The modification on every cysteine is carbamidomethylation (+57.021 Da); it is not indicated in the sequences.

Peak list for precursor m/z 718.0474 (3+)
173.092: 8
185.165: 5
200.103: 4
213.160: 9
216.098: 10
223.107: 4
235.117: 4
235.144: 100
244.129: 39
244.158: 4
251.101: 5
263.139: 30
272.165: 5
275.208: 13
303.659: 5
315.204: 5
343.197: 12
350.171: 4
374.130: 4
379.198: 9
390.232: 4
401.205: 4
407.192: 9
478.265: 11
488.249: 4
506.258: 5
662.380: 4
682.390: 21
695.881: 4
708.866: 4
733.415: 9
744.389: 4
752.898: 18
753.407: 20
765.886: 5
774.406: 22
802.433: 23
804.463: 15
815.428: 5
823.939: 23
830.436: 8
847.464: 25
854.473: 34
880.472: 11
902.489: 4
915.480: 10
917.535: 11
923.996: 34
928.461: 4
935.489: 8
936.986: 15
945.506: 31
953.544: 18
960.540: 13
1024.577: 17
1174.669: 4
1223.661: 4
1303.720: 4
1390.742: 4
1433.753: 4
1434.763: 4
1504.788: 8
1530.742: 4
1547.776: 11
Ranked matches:
1. VYSGVVESGDTVLNP[Oxidation]TKDKK (30%)
Observed mass: 2151.120 Da
Peak labels: a2 at 235.144; int SGV at 244.129; b2 at 263.139; y2 at 275.208; int P[Oxidation]TK at 343.197; b3 at 350.171; a4 at 379.198; y3 at 390.232; b4 at 407.192; a5 at 478.265; b5-H2O at 488.249; b5 at 506.258; y14-NH3++ at 765.886; y14++ at 774.406; y15-NH3++ at 815.428; y15++ at 823.939; y18-NH3++ at 936.986; y18++ at 945.506; y14-NH3 at 1530.742; y14 at 1547.776

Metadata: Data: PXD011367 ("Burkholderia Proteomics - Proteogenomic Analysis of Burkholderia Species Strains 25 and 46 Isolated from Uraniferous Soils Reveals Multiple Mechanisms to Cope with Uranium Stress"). Species: Burkholderia sp. H5.7(2011). Conditions of this sample: strain: SRS-46; genome: SAMN08567954; material: cells; treatment: uranyl nitrate; dose: 1000 µM uranium; time: 1 day; medium: 4 M medium with 0.04% yeast extract. Digest: trypsin. The measurements were made on Q Exactive.